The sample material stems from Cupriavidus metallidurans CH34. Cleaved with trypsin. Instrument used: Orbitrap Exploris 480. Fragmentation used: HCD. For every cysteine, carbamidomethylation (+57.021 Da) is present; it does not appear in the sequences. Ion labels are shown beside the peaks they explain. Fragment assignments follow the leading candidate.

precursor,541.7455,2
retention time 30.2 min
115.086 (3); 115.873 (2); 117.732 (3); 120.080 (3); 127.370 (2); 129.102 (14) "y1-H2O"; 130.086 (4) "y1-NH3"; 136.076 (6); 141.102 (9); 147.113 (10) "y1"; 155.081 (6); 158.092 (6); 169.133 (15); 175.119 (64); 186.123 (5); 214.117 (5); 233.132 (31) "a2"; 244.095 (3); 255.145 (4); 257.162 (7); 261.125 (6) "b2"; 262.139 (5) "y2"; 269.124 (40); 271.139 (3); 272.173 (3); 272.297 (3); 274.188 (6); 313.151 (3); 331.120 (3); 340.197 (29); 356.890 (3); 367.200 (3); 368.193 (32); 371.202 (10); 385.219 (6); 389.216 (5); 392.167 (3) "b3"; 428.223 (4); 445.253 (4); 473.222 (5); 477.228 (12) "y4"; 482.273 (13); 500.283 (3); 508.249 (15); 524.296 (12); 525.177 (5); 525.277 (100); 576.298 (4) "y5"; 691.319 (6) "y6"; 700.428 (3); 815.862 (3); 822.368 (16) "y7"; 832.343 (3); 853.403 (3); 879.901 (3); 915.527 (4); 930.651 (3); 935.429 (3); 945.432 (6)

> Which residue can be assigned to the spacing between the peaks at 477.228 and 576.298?
Measured gap 99.070 versus residue mass 99.068: a match to valine (V).

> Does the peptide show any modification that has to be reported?
Yes, the peptide has oxidation on M1.

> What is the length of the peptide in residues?
A total of 9 residues.

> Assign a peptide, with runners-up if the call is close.
M[+15.9949]IMDVSQDK (prob. 99%)

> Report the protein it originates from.
Carboxypeptidase G2 (CPDG2) (Rmet_0024, Q1LSG6), residues 427 to 435.

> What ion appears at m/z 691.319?
At m/z 691.319 the ion is y6, which denotes the last 6 residues (DVSQDK), charge 1+.